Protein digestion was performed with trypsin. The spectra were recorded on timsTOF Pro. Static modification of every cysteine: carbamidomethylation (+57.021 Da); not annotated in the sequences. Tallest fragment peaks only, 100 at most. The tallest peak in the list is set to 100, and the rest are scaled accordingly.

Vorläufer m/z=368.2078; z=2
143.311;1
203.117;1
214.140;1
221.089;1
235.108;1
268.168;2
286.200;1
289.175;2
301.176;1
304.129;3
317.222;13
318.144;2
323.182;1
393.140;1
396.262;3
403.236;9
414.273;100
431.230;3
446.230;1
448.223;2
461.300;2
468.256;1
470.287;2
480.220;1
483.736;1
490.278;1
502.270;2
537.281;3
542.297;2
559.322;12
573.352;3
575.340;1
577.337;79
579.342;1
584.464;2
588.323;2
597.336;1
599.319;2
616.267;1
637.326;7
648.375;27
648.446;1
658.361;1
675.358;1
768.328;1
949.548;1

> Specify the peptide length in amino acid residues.
7 residues in total.

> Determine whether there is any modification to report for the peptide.
No modification to report.

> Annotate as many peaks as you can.
y3 317.222 | y4 414.273 | y5 577.337 | y5++ 289.175 | y6 648.375 | y4-H2O 396.262 | b3-H2O 304.129 | AY internal 235.108 | PGL internal 268.168 | YPG internal 318.144 | YPGL internal 431.230

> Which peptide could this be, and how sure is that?
SAYPGLK, high

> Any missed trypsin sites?
None were missed.